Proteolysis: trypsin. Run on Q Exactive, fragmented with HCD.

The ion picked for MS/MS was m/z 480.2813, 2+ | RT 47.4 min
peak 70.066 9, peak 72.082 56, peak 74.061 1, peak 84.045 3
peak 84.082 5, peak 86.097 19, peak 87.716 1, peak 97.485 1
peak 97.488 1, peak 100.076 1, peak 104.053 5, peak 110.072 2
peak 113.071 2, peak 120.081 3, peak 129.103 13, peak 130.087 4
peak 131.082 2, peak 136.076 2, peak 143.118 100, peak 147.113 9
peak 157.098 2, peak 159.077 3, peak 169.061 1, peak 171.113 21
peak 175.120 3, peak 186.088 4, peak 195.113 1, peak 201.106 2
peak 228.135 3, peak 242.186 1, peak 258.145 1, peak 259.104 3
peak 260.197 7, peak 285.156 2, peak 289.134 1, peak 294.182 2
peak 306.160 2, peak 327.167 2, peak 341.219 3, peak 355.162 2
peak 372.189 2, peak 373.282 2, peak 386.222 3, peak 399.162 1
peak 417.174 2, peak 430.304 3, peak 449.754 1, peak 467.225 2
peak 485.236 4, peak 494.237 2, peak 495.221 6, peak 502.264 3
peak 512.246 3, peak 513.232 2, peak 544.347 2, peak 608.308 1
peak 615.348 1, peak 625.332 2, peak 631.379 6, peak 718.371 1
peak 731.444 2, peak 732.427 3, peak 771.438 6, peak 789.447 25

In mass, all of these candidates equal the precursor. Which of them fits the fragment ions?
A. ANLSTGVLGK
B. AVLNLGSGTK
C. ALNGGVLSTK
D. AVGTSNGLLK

Answer: D
The counts of b and y ions that match are 2 for A, 3 for B, 1 for C and 10 for D.

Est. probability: 99%
Matched peaks:
72.082  imm(V)
74.061  imm(T)
84.082  imm(K-NH3)
86.097  imm(L/I)
129.103  y1-H2O
130.087  y1-NH3
131.082  internal-GT-CO
143.118  a2
147.113  y1
157.098  internal-VG
159.077  internal-GT
171.113  b2
228.135  b3
242.186  y2-H2O
258.145  internal-VGT
259.104  internal-SNG
260.197  y2
285.156  internal-NGL
372.189  internal-SNGL
373.282  y3
386.222  y8-H2O^2+
430.304  y4
512.246  b6-H2O
513.232  b6-NH3
544.347  y5
631.379  y6
732.427  y7
771.438  y8-H2O
789.447  y8